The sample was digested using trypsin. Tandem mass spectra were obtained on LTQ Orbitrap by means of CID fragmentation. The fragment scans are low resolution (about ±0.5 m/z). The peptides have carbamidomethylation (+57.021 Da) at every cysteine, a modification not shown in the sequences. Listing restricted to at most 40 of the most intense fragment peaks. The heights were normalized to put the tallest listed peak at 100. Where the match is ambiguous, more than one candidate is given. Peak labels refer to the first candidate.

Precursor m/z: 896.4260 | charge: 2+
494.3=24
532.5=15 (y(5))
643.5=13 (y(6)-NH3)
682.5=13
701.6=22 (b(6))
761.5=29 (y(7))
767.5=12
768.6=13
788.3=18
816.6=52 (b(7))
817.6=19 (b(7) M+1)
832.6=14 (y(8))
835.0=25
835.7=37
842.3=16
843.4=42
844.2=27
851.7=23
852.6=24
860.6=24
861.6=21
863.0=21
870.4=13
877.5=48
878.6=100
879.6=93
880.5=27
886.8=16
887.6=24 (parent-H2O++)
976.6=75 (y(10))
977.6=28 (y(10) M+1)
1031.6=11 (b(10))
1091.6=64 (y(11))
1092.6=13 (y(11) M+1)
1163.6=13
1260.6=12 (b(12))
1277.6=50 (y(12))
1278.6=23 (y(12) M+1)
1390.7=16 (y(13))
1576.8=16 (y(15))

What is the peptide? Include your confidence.
SKGELWDSGATQGQEAK
ID confidence: very strong, 99%

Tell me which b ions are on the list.
b6, b7, b10 and b12.

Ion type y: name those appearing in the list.
y5, y7, y8, y10, y11, y12, y13 and y15.